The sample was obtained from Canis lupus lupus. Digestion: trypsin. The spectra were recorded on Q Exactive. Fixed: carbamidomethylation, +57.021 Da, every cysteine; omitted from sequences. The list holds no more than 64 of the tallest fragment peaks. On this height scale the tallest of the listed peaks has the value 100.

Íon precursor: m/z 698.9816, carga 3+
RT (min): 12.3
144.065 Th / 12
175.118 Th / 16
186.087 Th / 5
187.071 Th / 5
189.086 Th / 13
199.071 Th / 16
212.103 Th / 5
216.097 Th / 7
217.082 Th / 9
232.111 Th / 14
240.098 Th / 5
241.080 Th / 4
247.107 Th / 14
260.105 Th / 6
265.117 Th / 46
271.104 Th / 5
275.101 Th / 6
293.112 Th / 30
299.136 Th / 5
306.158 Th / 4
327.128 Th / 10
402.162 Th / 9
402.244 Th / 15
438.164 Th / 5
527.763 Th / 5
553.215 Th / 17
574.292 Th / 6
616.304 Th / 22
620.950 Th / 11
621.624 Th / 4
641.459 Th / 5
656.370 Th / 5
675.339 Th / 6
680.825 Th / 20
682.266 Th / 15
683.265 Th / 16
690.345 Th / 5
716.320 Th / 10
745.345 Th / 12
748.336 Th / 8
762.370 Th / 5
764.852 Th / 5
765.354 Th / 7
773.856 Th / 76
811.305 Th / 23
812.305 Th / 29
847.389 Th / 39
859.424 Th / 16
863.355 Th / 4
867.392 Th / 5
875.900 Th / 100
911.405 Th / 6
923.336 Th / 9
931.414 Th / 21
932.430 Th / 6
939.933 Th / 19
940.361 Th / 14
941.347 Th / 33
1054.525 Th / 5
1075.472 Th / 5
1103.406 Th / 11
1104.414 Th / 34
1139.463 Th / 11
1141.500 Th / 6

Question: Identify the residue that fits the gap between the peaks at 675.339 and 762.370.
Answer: Observed 87.031, residue mass 87.032, matched to serine (S).

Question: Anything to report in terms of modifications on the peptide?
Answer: Negative.

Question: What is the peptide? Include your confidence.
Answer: DTQGFGEESREPSTGDNIR
Confidence: 0.99
Could also be: none in contention

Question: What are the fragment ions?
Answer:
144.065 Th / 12 ?
175.118 Th / 16 y1
186.087 Th / 5 internal QG
187.071 Th / 5 internal GE
189.086 Th / 13 a2
199.071 Th / 16 b2-H2O
212.103 Th / 5 ?
216.097 Th / 7 ?
217.082 Th / 9 b2
232.111 Th / 14 ?
240.098 Th / 5 ?
241.080 Th / 4 ?
247.107 Th / 14 ?
260.105 Th / 6 ?
265.117 Th / 46 ?
271.104 Th / 5 ?
275.101 Th / 6 ?
293.112 Th / 30 ?
299.136 Th / 5 ?
306.158 Th / 4 ?
327.128 Th / 10 b3-H2O
402.162 Th / 9 b4
402.244 Th / 15 y3
438.164 Th / 5 ?
527.763 Th / 5 ?
553.215 Th / 17 ?
574.292 Th / 6 y5
616.304 Th / 22 y11^2
620.950 Th / 11 ?
621.624 Th / 4 ?
641.459 Th / 5 ?
656.370 Th / 5 ?
675.339 Th / 6 y6
680.825 Th / 20 y12^2
682.266 Th / 15 ?
683.265 Th / 16 ?
690.345 Th / 5 ?
716.320 Th / 10 ?
745.345 Th / 12 y13^2
748.336 Th / 8 ?
762.370 Th / 5 y7
764.852 Th / 5 y14-H2O^2
765.354 Th / 7 y14-H2O^2 iso1
773.856 Th / 76 y14^2
811.305 Th / 23 ?
812.305 Th / 29 ?
847.389 Th / 39 y15^2
859.424 Th / 16 y8
863.355 Th / 4 ?
867.392 Th / 5 y16-NH3^2
875.900 Th / 100 y16^2
911.405 Th / 6 ?
923.336 Th / 9 ?
931.414 Th / 21 y17-NH3^2
932.430 Th / 6 ?
939.933 Th / 19 y17^2
940.361 Th / 14 ?
941.347 Th / 33 ?
1054.525 Th / 5 ?
1075.472 Th / 5 ?
1103.406 Th / 11 ?
1104.414 Th / 34 ?
1139.463 Th / 11 ?
1141.500 Th / 6 ?

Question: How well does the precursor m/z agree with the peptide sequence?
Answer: With a calculated m/z of 698.9823, the error comes to -1.0 ppm.

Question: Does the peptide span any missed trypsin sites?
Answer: Yes: after R10 (1 in all).